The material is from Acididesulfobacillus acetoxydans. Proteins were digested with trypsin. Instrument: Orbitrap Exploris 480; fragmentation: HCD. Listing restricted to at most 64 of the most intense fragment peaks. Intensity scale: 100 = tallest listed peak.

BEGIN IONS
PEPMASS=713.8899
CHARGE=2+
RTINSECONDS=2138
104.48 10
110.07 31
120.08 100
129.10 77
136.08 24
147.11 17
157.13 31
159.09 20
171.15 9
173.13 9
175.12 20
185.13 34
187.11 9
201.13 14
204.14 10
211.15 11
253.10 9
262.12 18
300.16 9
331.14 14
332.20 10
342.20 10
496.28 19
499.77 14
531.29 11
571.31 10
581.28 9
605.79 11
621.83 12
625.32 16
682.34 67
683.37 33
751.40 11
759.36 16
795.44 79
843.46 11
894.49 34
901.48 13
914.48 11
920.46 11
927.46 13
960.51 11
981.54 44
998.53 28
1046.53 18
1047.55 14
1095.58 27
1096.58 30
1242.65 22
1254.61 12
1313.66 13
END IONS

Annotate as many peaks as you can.
120.08 → imm F
129.10 → y1-H2O
147.11 → y1
157.13 → a2
185.13 → b2
187.11 → int. SV
262.12 → int. FN
300.16 → int. IGE
332.20 → b3
496.28 → y4
621.83 → y11++
625.32 → y5
682.34 → y6
795.44 → y7
894.49 → y8
914.48 → b9-NH3
981.54 → y9
1095.58 → y10
1096.58 → y10 iso1
1242.65 → y11
1313.66 → y12

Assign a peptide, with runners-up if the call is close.
* LAFNSVIGEFTTK, probability 99%

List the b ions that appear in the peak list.
b2 and b3.

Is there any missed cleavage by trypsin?
Count: 0.

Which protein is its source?
VanW like protein (DEACI_1500, A0A8S0XX91), residues 208 to 220.